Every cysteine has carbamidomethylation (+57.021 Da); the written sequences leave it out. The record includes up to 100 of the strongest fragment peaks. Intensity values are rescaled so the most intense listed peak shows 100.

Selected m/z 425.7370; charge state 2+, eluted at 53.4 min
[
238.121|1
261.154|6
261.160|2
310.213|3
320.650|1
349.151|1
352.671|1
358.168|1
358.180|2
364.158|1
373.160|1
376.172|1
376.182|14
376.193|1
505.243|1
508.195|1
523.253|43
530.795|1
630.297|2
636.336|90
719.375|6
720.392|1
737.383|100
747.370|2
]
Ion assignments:
* 261.154 = y_3
* 261.160 = LF internal
* 310.213 = b_3-H2O
* 376.182 = y_4
* 505.243 = y_5-H2O
* 523.253 = y_5
* 636.336 = y_6
* 719.375 = y_7-H2O
* 737.383 = y_7
Putative peptide: ITLFDGGK
ID confidence: confident, 99%
Other contenders: none
Modified residues: none
Formula: C39H63N9O12
Calculated monoisotopic mass: 849.4596 Da
Precursor mass error: -0.2 ppm
Backbone bonds with an ion: 5 of 7
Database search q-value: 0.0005
Neutral mass: 849.459 Da

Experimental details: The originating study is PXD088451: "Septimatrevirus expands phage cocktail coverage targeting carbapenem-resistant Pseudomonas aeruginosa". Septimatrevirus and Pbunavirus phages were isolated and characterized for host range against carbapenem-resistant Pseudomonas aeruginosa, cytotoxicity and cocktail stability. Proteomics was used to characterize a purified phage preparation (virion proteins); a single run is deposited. Enzyme used for proteolysis: trypsin. Spectrometer: timsTOF HT.